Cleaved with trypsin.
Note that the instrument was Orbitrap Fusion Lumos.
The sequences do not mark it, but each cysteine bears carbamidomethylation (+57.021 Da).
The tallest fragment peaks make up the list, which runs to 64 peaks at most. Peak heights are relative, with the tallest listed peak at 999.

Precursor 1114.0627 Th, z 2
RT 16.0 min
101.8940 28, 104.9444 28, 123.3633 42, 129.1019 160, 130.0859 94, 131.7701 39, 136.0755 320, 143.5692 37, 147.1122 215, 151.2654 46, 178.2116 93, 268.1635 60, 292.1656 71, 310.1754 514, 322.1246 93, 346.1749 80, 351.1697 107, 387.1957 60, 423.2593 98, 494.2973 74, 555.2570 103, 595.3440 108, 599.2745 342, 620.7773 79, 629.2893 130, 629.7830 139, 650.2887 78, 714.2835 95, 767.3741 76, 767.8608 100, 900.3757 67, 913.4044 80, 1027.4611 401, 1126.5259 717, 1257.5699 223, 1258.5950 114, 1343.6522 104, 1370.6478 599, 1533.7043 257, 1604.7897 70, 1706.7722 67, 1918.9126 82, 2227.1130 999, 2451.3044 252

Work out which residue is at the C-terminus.
Lysine [K].

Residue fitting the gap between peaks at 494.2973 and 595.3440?
A gap of 101.0467 fits threonine (T), residue mass 101.0477.

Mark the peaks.
y1 +K: 147.1122
y2 +Y: 310.1754
y3 +I: 423.2593
y4 +A: 494.2973
y5 +T: 595.3440
b3 +TER: 387.1957
b5 +PD: 599.2745
b7 +WQ: 913.4044
b8 +N: 1027.4611
b9 +V: 1126.5259
b10 +M: 1257.5699
b10++: 629.2893
b11 +L: 1370.6478
b12 +Y: 1533.7043
b12++: 767.3741
y1-H2O: 129.1019
y1-NH3: 130.0859
y2-H2O: 292.1656
b9-NH3++: 555.2570
b10-NH3++: 620.7773
precursor: 2227.1130
Imm-Y: 136.0755

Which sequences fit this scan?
{"TERPDWQNVMLYVTAIYK": 0.99}

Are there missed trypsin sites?
No, none.